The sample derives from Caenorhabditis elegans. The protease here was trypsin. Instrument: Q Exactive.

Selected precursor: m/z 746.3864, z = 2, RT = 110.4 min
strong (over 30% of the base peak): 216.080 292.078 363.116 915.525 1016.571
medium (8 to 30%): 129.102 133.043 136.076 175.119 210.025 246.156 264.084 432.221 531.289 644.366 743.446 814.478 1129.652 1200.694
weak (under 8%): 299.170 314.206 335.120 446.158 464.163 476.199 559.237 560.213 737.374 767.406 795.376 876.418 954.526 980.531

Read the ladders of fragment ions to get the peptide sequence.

With m/z 746.3864 and charge 2+, the precursor has a neutral mass of 1490.758 Da.

y ladder as read from the C-terminus, with water plus a proton (19.018) as the base:
y1 175.119: +156.101 = R
y2 246.156: +71.037 = A
y 432.221: +186.065 = maybe W, or A + D, or E + G; order not shown
y 531.289: +99.068 = V
y 644.366: +113.077 = L/I
y 743.446: +99.080 = V
y 814.478: +71.032 = A
y 915.525: +101.047 = T
y 1016.571: +101.046 = T
y 1129.652: +113.081 = L/I
y 1200.694: +71.042 = A
Difference between MH+ and the last y ion: 291.07 = maybe C(+57.02) + M; order not shown

b series, read from the N-terminus, starting from a proton (1.007):
b2 292.078: +291.071 = maybe C(+57.02) + M; order not shown
b3 363.116: +71.038 = A
b4 476.199: +113.083 = L/I

Reading, N- to C-terminus: <291.071>ALTTAVLV<186.065>AR (unresolved stretches are given as masses). Any L could be I.

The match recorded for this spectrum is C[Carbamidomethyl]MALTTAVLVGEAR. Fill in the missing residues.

- C[Carbamidomethyl]M: calculated 291.071, observed 291.071
- GE: calculated 186.064, observed 186.065
Peptide mass: 1490.759 Da (calculated).

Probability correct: 99%
Ions assigned:
mz,ion
175.119,y1
246.156,y2
432.221,y4
531.289,y5
644.366,y6
743.446,y7
814.478,y8
915.525,y9
1016.571,y10
1129.652,y11
1200.694,y12
292.078,b2
363.116,b3
476.199,b4
559.237,b5-H2O
133.043,a1
264.084,a2
335.120,a3
737.374,precursor-H2O++